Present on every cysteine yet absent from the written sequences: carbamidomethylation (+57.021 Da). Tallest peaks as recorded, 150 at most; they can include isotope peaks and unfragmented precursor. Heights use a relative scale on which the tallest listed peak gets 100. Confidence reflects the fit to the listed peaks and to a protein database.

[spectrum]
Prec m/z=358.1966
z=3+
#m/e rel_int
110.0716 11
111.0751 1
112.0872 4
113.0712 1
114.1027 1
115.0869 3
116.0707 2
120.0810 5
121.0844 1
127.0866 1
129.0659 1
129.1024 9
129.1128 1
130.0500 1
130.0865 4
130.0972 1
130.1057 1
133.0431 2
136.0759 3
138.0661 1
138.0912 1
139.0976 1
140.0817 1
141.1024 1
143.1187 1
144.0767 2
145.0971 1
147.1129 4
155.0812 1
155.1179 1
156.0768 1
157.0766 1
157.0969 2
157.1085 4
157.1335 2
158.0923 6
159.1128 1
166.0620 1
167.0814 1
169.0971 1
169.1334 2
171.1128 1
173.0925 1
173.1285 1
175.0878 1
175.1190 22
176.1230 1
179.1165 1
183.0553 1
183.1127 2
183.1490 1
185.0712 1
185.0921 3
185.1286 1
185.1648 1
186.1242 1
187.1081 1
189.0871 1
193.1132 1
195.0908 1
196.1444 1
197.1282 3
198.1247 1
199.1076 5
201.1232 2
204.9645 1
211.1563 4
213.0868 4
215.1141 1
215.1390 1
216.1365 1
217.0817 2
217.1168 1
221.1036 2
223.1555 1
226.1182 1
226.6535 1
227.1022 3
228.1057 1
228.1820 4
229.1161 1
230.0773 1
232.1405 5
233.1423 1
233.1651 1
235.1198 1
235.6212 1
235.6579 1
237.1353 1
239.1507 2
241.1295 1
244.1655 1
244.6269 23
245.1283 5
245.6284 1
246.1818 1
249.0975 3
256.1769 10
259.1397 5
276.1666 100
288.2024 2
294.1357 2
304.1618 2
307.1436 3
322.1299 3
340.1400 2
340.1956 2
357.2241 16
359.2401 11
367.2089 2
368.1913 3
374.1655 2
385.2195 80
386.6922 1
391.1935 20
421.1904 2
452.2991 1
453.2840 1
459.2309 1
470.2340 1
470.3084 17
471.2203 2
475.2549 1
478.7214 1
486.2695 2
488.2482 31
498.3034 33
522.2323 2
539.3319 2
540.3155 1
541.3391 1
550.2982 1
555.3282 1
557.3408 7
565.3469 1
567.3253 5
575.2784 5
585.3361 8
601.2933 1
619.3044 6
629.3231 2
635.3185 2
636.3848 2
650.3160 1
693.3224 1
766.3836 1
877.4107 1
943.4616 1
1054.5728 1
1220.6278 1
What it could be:
1. RVEISPDTR (99%)
Elemental formula: C44H77N15O16
Calculated mass: 1071.5673 Da
Precursor mass error: +0.7 ppm
Explained intensity: 70%
Bond coverage: 7 of 8
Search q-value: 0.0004
Observed mass: 1071.568 Da
Residues whose order the peaks leave open: R1-V2
Assignments:
112.0872 → R-NH3 immonium
120.0810 → b(2)-NH3(2+)
129.1128 → a(1)
157.0969 → int. SP-CO
157.1085 → y(1)-H2O
158.0923 → y(1)-NH3
167.0814 → int. SP-H2O
173.1285 → int. IS-CO
175.1190 → y(1)
176.1230 → y(1) M+1
183.1127 → int. IS-H2O
185.0921 → int. SP
189.0871 → int. DT-CO
193.1132 → b(3)(2+)
201.1232 → int. IS
213.0868 → int. PD
217.0817 → int. DT
228.1820 → a(2)
229.1161 → int. VE
239.1507 → b(2)-NH3
244.6269 → y(4)(2+)
245.1283 → y(4)(2+) M+1
245.6284 → y(4)(2+) M+2
256.1769 → b(2)
259.1397 → y(2)-NH3
276.1666 → y(2)
367.2089 → b(3)-H2O
368.1913 → b(3)-NH3
374.1655 → y(3)-NH3
385.2195 → b(3)
391.1935 → y(3)
470.2340 → y(4)-H2O
470.3084 → a(4)
471.2203 → y(4)-NH3
488.2482 → y(4)
498.3034 → b(4)
557.3408 → a(5)
567.3253 → b(5)-H2O
575.2784 → y(5)
585.3361 → b(5)

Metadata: The study covers Spodoptera frugiperda and Trichoplusia ni. The sample: strain: Sf21; material: cells; extract: tryptic peptides, high pH reversed-phase prefractionated; method: MaxQuant Andromeda peak list, HCD FTMS. The proteins were cleaved with trypsin. The peak lists were processed by MaxQuant, which moves fragments of known charge to their 1+ m/z.